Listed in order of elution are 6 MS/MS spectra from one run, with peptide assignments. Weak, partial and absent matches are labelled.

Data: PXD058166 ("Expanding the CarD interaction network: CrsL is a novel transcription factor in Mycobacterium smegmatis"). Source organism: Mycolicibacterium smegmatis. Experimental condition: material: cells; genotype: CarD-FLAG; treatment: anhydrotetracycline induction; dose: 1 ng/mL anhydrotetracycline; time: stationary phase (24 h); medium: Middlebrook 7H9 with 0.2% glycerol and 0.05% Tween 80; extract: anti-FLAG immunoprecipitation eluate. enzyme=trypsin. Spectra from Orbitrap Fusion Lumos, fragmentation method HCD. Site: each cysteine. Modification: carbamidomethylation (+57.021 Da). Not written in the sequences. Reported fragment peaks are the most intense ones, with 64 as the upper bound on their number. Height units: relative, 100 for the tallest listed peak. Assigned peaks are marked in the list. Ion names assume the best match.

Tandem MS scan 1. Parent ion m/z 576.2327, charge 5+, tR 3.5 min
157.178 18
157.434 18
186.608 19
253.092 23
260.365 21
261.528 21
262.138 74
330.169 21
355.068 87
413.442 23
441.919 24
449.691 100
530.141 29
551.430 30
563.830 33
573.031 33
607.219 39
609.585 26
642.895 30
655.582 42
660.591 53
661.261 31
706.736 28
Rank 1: no confident match
Observed mass: 2876.127 Da

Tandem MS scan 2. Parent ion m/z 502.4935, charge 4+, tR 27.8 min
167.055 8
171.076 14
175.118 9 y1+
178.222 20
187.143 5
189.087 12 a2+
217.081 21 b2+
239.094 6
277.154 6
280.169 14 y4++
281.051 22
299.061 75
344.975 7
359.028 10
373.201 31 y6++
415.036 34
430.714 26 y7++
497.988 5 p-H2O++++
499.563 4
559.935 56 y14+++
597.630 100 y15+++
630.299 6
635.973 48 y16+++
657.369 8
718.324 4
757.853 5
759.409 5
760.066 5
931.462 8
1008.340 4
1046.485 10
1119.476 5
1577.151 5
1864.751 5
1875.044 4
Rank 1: TDLFLRNDGDDADRVER (0.90)
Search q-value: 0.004
Observed mass: 2005.945 Da
Order not shown by the fragments: F4-D10, A12-D13, R14-E16

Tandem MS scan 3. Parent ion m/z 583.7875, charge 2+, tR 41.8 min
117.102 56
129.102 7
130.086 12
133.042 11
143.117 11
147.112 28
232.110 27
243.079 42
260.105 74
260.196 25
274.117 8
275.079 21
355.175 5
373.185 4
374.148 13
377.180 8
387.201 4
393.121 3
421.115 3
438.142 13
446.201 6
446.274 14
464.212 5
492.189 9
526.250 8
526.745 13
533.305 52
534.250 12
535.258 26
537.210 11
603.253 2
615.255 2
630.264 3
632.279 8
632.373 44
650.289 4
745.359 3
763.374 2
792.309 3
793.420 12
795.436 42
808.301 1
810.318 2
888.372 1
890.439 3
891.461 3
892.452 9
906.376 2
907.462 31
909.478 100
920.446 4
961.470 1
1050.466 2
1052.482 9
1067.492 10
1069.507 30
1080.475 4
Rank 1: none found
Observed mass: 1165.560 Da

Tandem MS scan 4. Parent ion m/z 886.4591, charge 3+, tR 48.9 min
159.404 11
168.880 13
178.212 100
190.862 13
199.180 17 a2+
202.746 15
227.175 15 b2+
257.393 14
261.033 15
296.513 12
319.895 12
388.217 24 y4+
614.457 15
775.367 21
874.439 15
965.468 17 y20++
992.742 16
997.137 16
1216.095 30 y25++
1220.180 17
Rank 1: LITDATLTSIDDDRVLAAGDAAAPSGK (0.60)
Observed mass: 2656.355 Da

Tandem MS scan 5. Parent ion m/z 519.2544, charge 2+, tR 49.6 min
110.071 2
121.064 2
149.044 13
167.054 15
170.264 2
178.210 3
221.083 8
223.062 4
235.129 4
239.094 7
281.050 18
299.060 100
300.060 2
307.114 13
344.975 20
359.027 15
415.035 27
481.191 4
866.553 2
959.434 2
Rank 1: no reliable match
Observed mass: 1036.494 Da

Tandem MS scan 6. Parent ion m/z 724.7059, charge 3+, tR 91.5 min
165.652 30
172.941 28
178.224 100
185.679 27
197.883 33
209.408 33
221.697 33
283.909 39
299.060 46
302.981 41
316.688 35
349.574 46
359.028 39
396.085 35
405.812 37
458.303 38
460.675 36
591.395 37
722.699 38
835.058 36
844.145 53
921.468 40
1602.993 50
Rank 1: no reliable match
Observed mass: 2171.096 Da